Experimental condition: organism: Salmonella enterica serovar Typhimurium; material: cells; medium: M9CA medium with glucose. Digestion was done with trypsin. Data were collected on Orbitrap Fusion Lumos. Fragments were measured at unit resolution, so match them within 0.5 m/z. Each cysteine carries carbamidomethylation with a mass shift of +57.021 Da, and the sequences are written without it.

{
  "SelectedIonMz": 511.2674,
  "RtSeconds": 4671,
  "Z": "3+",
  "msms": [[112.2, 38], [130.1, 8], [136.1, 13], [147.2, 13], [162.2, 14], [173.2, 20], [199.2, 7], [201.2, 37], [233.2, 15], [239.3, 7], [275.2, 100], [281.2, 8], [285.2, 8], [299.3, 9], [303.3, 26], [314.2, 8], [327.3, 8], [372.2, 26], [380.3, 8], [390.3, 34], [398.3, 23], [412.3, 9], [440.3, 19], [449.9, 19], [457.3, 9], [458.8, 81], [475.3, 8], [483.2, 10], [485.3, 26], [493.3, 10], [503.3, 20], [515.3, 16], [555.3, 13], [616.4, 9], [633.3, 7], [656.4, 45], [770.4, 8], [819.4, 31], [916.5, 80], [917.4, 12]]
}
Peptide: [+26.0157]-YLSLLPYTDRHQ [good, 85%] / something else [speculative, 15%]
Explained intensity: 72%
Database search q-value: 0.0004
Observed mass: 1530.780 Da
Order not fixed by the main ion series: Y1-L2, R10-H11
Explained peaks:
a2	275.2
y7^2	458.8
y7	916.5
y5	656.4
b3	390.3
y6	819.4
b3-H2O	372.2
b4-H2O	485.3
b2	303.3
b4	503.3
y3	440.3
y7-H2O^2	449.9
y8^2	515.3
a1	162.2
Y immonium	136.1
y1	147.2
y4	555.3
y7 isotope	917.4
b5	616.4
a4	475.3
b2-H2O	285.2
y1-NH3	130.1